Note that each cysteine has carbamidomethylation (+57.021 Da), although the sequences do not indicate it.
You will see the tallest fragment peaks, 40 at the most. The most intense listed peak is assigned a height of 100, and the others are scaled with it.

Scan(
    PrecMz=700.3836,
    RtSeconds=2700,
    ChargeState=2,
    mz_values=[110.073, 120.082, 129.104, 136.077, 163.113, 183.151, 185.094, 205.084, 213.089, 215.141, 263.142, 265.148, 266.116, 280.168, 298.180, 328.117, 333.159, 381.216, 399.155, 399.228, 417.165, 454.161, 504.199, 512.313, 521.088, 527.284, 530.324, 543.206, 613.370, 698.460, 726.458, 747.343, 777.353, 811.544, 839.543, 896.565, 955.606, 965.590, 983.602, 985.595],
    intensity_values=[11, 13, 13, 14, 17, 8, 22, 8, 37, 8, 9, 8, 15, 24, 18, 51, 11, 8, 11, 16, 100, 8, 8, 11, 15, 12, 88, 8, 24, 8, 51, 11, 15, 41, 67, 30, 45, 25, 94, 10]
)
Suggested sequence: RLITELIGSPDDA
Chance of being right: 99%
Lower-ranked matches: none
Modified residues: none
Elemental formula: C60H102N16O22
Theoretical neutral mass: 1398.7355 Da
Precursor mass error: +12.3 ppm
Matched intensity: 64%
Precursor neutral mass: 1398.753 Da
Cleavage: one end was not made by the enzyme
Peak annotations: int SP at 185.094; y2+ at 205.084; int PD at 213.089; int IT at 215.141; int PDD at 328.117; y4-H2O+ at 399.155; y4+ at 417.165; y5+ at 504.199; y6-H2O+ at 543.206; b5+ at 613.370; a6+ at 698.460; b6+ at 726.458; a7+ at 811.544; b7+ at 839.543; b8+ at 896.565; a9+ at 955.606; b9-H2O+ at 965.590; b9+ at 983.602

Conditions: Origin (species): Malus domestica. Digestion was done with chymotrypsin. What were the spectra measured on? Q Exactive.